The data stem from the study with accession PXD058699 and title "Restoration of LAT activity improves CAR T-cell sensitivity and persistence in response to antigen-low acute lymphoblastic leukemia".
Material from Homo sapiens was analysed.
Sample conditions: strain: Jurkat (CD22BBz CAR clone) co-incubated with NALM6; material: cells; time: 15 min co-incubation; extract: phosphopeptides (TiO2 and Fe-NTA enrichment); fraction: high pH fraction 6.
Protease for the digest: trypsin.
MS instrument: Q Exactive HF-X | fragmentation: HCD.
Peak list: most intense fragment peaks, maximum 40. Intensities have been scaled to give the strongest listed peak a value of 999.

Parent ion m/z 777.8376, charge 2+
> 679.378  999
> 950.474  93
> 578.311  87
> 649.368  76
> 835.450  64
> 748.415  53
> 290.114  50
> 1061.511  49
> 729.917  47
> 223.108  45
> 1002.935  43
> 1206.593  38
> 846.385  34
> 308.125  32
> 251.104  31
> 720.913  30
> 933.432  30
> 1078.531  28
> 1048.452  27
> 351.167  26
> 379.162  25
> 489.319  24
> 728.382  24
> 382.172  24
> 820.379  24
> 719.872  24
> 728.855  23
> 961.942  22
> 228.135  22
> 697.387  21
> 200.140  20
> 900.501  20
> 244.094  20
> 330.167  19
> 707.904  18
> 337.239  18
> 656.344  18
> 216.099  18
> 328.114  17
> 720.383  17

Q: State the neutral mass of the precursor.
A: Computed: 1553.661 Da. Method: (m/z − 1.00728) × 2.

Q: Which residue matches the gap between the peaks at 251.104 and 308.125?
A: Measured gap 57.021 versus residue mass 57.021: a match to glycine (G).

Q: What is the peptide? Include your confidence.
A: YSGAQDSGIGS(ph)DSVK(+4)
Chance of being right: 90%
Other possibilities: YSGAQDSGIGSDS(ph)VK(+4) 5%

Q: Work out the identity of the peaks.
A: 216.099 internal SGA; 223.108 a2; 228.135 internal GIG; 251.104 b2; 290.114 b3-H2O; 308.125 b3; 337.239 y3; 351.167 a4; 379.162 b4; 578.311 y6-H3PO4; 728.855 precursor-H3PO4 2+; 748.415 y8-H3PO4; 835.450 y9-H3PO4; 846.385 y8; 933.432 y9; 950.474 y10-H3PO4; 1048.452 y10; 1078.531 y11-H3PO4; 1206.593 y13-H3PO4